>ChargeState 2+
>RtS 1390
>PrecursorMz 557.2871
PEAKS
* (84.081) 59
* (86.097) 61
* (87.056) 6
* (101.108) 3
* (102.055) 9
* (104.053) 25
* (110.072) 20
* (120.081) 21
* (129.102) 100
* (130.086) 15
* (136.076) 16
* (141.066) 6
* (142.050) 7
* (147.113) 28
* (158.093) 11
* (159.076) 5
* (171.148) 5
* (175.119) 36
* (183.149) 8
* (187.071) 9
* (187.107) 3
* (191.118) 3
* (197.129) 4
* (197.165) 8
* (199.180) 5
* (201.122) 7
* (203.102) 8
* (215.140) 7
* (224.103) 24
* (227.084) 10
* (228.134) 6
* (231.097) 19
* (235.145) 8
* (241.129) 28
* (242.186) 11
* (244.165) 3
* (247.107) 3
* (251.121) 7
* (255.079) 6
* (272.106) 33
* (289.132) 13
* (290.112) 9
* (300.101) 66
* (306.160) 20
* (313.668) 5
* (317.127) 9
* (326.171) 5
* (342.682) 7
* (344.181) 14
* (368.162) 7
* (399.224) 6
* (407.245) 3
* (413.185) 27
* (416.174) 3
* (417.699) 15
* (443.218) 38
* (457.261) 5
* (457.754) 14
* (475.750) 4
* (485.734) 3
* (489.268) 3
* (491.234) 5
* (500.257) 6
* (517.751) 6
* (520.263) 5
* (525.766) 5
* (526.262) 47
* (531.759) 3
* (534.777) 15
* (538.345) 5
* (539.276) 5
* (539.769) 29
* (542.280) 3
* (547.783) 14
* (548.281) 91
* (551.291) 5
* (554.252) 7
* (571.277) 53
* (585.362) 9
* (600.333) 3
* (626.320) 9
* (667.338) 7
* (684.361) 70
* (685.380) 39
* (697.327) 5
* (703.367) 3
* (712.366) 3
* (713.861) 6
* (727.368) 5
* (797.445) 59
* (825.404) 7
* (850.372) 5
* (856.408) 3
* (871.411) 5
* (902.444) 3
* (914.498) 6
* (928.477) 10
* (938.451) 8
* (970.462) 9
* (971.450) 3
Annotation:
precursor-18^2: 548.281
y_5: 684.361
b_2-17: 300.101
L/I immonium: 86.097
y_6: 797.445
y_4: 571.277
y_3: 443.218
y_1: 175.119
b_3-17: 413.185
M immonium: 104.053
y_2: 306.160
H immonium: 110.072
a_2: 289.132
a_1: 158.093
y_7: 928.477
b_2: 317.127
y_4-17: 554.252
y_5^2: 342.682
y_5-17: 667.338
y_6^2: 399.224
Best hit: [Carbamidomethyl]-QMLLQHMR
Certainty: 0.60
Close rivals: QM[Carbamidomethyl]LLQHMR, probability 0.15
Positional isomers that this scan does not fully resolve.

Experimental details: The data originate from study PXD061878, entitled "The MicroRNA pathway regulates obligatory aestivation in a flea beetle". The specimen is from Psylliodes chrysocephalus. Recorded for this sample: material: whole body, adult females (pool of 4). Digestion of the proteins employed trypsin. Note that the data were acquired on Q Exactive with HCD fragmentation.